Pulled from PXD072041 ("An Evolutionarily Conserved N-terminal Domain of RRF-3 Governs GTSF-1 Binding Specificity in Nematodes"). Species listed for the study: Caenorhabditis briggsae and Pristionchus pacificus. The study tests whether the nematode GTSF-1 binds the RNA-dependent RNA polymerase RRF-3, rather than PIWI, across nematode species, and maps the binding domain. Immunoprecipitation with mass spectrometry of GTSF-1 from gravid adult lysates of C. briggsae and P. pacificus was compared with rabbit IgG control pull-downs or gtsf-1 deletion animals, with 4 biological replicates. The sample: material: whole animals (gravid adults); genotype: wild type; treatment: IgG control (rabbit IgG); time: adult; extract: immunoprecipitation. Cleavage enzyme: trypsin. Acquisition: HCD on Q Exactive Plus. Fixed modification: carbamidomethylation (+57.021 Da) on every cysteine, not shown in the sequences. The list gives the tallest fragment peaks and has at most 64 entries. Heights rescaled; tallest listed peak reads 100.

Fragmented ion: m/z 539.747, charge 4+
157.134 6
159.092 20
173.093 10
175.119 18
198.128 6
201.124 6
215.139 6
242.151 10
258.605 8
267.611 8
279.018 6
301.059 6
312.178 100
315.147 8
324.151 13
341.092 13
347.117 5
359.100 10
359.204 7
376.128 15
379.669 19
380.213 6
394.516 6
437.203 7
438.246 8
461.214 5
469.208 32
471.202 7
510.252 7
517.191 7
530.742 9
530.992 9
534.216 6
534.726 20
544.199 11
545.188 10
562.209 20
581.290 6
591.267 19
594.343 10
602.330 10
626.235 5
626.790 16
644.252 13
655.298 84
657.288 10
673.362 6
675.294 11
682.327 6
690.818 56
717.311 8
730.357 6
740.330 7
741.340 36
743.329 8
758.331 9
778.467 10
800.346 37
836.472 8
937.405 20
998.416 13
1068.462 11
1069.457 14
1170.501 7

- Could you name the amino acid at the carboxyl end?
  Arginine, symbol R.

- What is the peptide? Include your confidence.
  QSCWLTAGALMHGVCGDHR, very high, 99%

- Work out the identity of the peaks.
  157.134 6 ?
159.092 20 imm(W)
173.093 10 internal TA
175.119 18 y1
198.128 6 ?
201.124 6 ?
215.139 6 internal LT
242.151 10 internal GAL
258.605 8 ?
267.611 8 ?
279.018 6 ?
301.059 6 ?
312.178 100 y2
315.147 8 ?
324.151 13 ?
341.092 13 ?
347.117 5 internal CW
359.100 10 b3-NH3
359.204 7 ?
376.128 15 b3
379.669 19 ?
380.213 6 ?
394.516 6 y10³⁺
437.203 7 y12³⁺
438.246 8 ?
461.214 5 ?
469.208 32 y8²⁺
471.202 7 ?
510.252 7 ?
517.191 7 ?
530.742 9 ?
530.992 9 ?
534.216 6 a4
534.726 20 y9²⁺
544.199 11 b4-H2O
545.188 10 b4-NH3
562.209 20 b4
581.290 6 ?
591.267 19 y10²⁺
594.343 10 ?
602.330 10 ?
626.235 5 ?
626.790 16 y11²⁺
644.252 13 y5
655.298 84 y12²⁺
657.288 10 b5-H2O
673.362 6 ?
675.294 11 b5
682.327 6 ?
690.818 56 y13²⁺
717.311 8 ?
730.357 6 ?
740.330 7 ?
741.340 36 y14²⁺
743.329 8 y6
758.331 9 b6-H2O
778.467 10 ?
800.346 37 y7
836.472 8 ?
937.405 20 y8
998.416 13 ?
1068.462 11 ?
1069.457 14 ?
1170.501 7 ?